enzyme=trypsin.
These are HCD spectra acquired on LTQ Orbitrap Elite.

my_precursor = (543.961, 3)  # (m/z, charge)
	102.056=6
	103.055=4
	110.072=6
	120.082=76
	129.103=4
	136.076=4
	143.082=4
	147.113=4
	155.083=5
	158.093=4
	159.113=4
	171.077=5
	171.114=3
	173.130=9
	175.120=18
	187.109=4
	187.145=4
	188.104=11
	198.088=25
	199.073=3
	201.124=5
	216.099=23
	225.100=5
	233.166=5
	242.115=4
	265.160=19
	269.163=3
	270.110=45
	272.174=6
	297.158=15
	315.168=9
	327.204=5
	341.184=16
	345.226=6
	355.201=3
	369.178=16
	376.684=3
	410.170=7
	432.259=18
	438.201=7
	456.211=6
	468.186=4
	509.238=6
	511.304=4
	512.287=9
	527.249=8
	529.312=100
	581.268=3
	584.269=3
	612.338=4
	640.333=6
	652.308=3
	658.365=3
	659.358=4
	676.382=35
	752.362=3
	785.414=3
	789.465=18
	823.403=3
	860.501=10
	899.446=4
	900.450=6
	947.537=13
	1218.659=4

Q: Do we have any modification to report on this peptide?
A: No, nothing to report.

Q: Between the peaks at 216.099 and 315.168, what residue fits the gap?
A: Observed 99.069, residue mass 99.068, matched to valine (V).

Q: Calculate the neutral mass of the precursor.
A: A neutral mass of 1628.861 Da follows from (m/z − 1.00728) × 3.

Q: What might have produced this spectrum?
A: NTVPGDVSALFPSGLR
Conf.: 0.98

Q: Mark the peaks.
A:
120.082 → immonium F
155.083 → int PG
158.093 → y1-NH3
159.113 → int VS-CO
171.114 → int GL
173.130 → int TV-CO
175.120 → y1
187.109 → int VS
188.104 → a2
198.088 → b2-H2O
199.073 → b2-NH3
201.124 → int TV
216.099 → b2
242.115 → int PSG
265.160 → y5^2
270.110 → int PGD
297.158 → b3-H2O
315.168 → b3
345.226 → y3
355.201 → int TVPG
369.178 → int VPGD
432.259 → y4
456.211 → int PGDVS
511.304 → y5-H2O
512.287 → y5-NH3
527.249 → int PGDVSA
529.312 → y5
584.269 → b6
659.358 → y6-NH3
676.382 → y6
752.362 → b8-H2O
789.465 → y7
823.403 → b9-H2O
860.501 → y8
947.537 → y9
1218.659 → y12